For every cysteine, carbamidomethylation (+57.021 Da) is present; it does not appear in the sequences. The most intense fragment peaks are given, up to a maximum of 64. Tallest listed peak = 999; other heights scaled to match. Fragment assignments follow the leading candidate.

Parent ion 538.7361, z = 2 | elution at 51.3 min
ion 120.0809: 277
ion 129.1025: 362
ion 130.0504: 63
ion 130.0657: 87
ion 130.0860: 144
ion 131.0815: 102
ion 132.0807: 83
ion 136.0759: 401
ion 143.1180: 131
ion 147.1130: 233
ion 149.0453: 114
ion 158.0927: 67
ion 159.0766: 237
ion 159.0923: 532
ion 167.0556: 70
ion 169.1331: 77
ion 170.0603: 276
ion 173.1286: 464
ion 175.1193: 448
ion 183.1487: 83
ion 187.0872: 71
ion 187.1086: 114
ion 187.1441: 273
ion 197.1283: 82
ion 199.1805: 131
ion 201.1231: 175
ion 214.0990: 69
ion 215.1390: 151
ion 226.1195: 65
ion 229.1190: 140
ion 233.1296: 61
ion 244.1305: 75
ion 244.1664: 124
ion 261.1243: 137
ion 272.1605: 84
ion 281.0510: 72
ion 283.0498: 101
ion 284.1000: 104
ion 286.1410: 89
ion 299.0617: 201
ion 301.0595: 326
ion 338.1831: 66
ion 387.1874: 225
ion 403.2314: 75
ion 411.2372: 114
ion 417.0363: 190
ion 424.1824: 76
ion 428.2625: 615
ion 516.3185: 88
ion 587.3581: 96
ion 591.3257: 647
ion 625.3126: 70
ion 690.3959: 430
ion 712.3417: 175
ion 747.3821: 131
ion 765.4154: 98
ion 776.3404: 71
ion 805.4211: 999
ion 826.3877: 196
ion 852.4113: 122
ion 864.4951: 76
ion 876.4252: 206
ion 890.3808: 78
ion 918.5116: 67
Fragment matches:
immonium F	120.0809
immonium Y	136.0759
y1-17	158.0927
immonium W	159.0923
y1	175.1193
b2-17	284.1000
y2	338.1831
y5-64	625.3126
y6-64	712.3417
y6	776.3404
y7-64	826.3877
y7	890.3808
Candidate: WNSGM(+15.99)FYR - 98%
PTMs: oxidation on M5
Monoisotopic mass: 1075.4546 Da
Precursor error: +2.9 ppm
Explained intensity: 21%
Cleavages seen: 4 of 7
Precursor neutral mass: 1075.458 Da

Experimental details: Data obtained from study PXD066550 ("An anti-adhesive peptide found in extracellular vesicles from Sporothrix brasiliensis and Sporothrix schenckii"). The sample was taken from Sporothrix sp. The digesting enzyme was trypsin. Fragment spectra were generated by HCD and measured on Orbitrap Exploris 480.